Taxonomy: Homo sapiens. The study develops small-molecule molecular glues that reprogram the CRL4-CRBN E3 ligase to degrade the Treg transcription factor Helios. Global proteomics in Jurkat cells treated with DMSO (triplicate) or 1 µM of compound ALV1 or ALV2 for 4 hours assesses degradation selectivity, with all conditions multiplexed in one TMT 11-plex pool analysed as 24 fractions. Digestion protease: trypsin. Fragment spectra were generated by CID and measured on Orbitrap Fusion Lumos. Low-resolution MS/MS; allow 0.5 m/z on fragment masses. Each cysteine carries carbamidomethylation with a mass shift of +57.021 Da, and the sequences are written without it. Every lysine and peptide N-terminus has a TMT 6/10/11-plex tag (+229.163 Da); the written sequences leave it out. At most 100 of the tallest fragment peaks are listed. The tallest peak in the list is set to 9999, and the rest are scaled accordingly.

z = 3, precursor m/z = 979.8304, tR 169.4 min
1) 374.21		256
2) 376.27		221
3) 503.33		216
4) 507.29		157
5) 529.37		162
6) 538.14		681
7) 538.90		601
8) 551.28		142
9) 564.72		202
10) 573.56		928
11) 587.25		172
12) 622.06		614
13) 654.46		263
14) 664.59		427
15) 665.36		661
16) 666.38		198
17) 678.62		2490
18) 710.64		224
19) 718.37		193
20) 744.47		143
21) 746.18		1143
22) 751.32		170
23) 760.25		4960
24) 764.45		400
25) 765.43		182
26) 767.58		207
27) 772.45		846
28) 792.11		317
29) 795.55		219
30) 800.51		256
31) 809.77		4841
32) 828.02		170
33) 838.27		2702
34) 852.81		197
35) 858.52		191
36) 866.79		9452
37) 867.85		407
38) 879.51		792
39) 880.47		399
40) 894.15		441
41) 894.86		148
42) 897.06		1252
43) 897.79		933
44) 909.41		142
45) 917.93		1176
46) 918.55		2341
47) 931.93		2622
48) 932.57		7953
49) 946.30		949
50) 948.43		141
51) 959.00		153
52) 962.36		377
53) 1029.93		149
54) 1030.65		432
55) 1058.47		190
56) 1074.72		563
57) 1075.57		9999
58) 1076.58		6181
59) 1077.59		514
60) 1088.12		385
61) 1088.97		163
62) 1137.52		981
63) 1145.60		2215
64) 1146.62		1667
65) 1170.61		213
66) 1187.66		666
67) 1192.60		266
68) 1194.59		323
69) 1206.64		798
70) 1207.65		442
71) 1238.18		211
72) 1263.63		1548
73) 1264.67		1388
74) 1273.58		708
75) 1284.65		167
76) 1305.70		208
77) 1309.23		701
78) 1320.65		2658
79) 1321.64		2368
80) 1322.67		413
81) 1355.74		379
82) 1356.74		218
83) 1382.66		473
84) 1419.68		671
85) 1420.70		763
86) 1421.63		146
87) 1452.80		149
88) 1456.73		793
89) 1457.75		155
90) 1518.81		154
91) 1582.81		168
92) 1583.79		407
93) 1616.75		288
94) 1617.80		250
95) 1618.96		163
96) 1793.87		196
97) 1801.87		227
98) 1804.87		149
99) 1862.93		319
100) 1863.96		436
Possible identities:
1. HYTLNSEAPLYVGGMPVDVNSAAFR (very strong, 99%)
Chemical formula: C129[13C]4H202N33[15N]O39S | Monoisotopic mass: 2936.4694 Da | Mass error: +0.0 ppm | Backbone bonds with an ion: 14 of 24 | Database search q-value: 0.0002 | Neutral mass: 2936.469 Da | Order not shown by the fragments: H1-L4, S6-E7, P9-L10, P16-V17, S21-R25
Marked peaks: 551.28 -> y5 | 665.36 -> y6 | 764.45 -> y7 | 879.51 -> y8 | 1075.57 -> y10 | 1206.64 -> y11 | 1263.63 -> y12 | 1320.65 -> y13 | 1419.68 -> y14 | 710.64 -> y14++ | 1582.81 -> y15 | 792.11 -> y15++ | 897.06 -> y17++ | 1863.96 -> y18 | 932.57 -> y18++ | 744.47 -> b4 | 858.52 -> b5 | 1145.60 -> b8 | 573.56 -> b8++ | 1355.74 -> b10 | 678.62 -> b10++ | 1518.81 -> b11 | 760.25 -> b11++ | 809.77 -> b12++ | 838.27 -> b13++ | 866.79 -> b14++ | 1862.93 -> b15 | 931.93 -> b15++ | 1137.52 -> b19++ | 376.27 -> y3-NH3 | 800.51 -> b12-H2O++ | 666.38 -> y6 13C | 765.43 -> y7 13C | 880.47 -> y8 13C | 1076.58 -> y10 13C | 1146.62 -> b8 13C | 1207.65 -> y11 13C | 1264.67 -> y12 13C | 1321.64 -> y13 13C | 1356.74 -> b10 13C